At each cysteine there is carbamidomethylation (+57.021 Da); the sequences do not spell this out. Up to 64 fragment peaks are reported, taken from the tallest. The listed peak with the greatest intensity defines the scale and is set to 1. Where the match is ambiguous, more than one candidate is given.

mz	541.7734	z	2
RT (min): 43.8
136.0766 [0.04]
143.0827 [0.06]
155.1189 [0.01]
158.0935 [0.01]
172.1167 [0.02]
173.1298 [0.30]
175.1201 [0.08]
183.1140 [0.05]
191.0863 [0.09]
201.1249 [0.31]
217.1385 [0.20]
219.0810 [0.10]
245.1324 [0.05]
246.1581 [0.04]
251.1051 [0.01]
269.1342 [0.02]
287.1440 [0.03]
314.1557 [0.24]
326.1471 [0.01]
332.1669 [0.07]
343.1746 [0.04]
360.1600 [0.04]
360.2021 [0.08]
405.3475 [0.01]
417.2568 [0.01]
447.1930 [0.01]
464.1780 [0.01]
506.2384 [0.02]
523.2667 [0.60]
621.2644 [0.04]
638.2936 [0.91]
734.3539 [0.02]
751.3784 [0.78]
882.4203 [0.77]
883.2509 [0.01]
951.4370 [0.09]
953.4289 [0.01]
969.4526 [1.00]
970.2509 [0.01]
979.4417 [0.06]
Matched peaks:
136.0766 Imm-Y
158.0935 y1-NH3
173.1298 a2
175.1201 y1
183.1140 b2-H2O
191.0863 SM-CO internal
201.1249 b2
217.1385 ML-CO internal
219.0810 SM internal
245.1324 ML internal
246.1581 y2
314.1557 b3-H2O
332.1669 b3
343.1746 y3-NH3
360.1600 MLD internal
360.2021 y3
447.1930 SMLD internal
464.1780 DYNA internal
506.2384 y4-NH3
523.2667 y4
621.2644 y5-NH3
638.2936 y5
734.3539 y6-NH3
751.3784 y6
882.4203 y7
951.4370 y8-H2O
969.4526 y8
Peptide: ISMLDYNAR
Reliability: 0.99
Other contenders: n/a
Modified residues: none; Formula: C46H75N13O15S; Mass error: +8.9 ppm; Explained intensity: 95%; Protein match: Noelin-3 (OLFM3, Q96PB7); Protein positions: 441-449; Species: Homo sapiens

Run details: Sampled organism(s): Homo sapiens. Fragmentation was done with HCD.